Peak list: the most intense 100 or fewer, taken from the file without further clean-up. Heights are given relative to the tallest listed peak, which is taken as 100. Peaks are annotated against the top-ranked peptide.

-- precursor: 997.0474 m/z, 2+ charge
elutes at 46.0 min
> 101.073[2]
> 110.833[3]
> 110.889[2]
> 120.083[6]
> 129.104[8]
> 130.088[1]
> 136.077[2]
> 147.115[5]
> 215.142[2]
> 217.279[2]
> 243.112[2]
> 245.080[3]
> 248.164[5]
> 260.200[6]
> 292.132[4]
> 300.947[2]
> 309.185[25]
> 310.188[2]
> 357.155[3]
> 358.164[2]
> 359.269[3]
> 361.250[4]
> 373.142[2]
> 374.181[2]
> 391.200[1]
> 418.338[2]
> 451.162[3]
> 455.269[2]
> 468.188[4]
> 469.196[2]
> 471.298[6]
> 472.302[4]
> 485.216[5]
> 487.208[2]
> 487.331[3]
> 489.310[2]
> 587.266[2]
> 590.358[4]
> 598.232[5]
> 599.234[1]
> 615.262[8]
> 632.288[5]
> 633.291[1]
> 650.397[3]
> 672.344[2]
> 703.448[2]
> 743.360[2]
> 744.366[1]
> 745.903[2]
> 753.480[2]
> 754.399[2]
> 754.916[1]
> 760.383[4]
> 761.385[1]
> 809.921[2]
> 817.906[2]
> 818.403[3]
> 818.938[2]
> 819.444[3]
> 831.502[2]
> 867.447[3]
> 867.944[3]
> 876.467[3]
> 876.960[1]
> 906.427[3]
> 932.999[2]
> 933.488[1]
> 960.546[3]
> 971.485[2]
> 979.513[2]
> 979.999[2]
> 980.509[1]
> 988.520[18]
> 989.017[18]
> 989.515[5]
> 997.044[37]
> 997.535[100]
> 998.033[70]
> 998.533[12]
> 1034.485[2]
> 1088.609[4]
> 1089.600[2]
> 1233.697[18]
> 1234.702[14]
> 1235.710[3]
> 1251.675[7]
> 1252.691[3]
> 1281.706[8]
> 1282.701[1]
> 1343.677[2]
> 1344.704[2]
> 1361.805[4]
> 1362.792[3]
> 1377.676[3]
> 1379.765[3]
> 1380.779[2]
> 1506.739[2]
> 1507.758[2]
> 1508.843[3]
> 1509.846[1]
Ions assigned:
mz,ion
147.12,y1 +K
260.20,y2 +L
359.27,y3 +V
487.33,y4 +Q
650.40,y5 +Y
1233.70,y11
1361.81,y12 +K
1508.84,y13 +F
933.00,y16++ +NNQ
243.11,b3 +AGN
357.16,b4 +N
485.22,b5 +Q
632.29,b6 +F
760.38,b7 +K
971.49,b9 +PN
1343.68,b13
672.34,b13++
1506.74,b14 +Y
817.91,b15++ +Q
867.45,b16++ +V
129.10,y1-H2O
130.09,y1-NH3
468.19,b5-NH3
615.26,b6-NH3
743.36,b7-NH3
101.07,a2
988.52,p-NH3++
997.04,p++
292.13,YQ internal
391.20,YQV internal
120.08,imm. F
136.08,imm. Y
469.20,b5-NH3 13C
633.29,b6 13C
744.37,b7-NH3 13C
761.39,b7 13C
818.40,b15++ 13C
867.94,b16++ 13C
989.02,p-NH3++ 13C
989.52,p-NH3++ 13C2
1234.70,y11 13C
1235.71,y11 13C2
1509.85,y13 13C
Putative peptide: AGNNQFKPNTTGIYQVLK, 0.99
Modifications: none
Error: +18.7 ppm
Explained intensity: 40%
Bond coverage: 12 of 17
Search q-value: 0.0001
Measured neutral mass: 1992.080 Da
Order taken from the database: A1-G2, P8-N9, T10-I13

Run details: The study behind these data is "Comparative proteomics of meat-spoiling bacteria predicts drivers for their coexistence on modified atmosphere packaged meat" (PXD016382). Experimental condition: material: bacterial cells; medium: meat simulation medium; time: exponential growth phase. The digesting enzyme was trypsin. Recorded with HCD fragmentation (instrument: Q Exactive HF-X).